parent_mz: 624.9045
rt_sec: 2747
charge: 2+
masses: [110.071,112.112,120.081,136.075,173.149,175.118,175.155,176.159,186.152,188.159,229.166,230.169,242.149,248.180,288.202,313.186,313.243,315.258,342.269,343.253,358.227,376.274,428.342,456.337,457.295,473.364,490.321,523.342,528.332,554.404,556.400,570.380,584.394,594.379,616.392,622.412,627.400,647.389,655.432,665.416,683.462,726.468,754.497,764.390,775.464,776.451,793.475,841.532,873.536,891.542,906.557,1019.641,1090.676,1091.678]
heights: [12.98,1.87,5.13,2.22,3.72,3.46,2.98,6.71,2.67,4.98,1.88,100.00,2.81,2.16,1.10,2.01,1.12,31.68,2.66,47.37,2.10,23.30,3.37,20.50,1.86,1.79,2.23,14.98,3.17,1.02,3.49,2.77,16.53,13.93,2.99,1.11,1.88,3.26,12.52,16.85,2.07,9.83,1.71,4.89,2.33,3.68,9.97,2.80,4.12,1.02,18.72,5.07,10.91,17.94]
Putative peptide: (+229.16)-LGQVVFK(+229.16)
Estimated probability: 0.45
Alternatives: (+229.16)-LGQVFVK(+229.16) 0.30
Measured neutral mass: 1247.794 Da
Fragment matches (first sequence): y1 (376.274) | y2 (523.342) | y3 (622.412) | y6 (906.557) | b1 (343.253) | b3 (528.332) | b4 (627.400) | b5 (726.468) | b6 (873.536) | a1 (315.258) | precursor-NH3²⁺ (616.392) | immonium F (120.081) | intact tag (230.169)

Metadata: Material from Mus musculus was analysed. Experimental condition: material: CD4+ T cell blasts; extract: streptavidin affinity purification; mixed: p110δ-AviTag vs control pull-down, unstimulated vs TCR-stimulated. Proteins were cut into peptides with trypsin. Which instrument and fragmentation? Q Exactive Plus and HCD.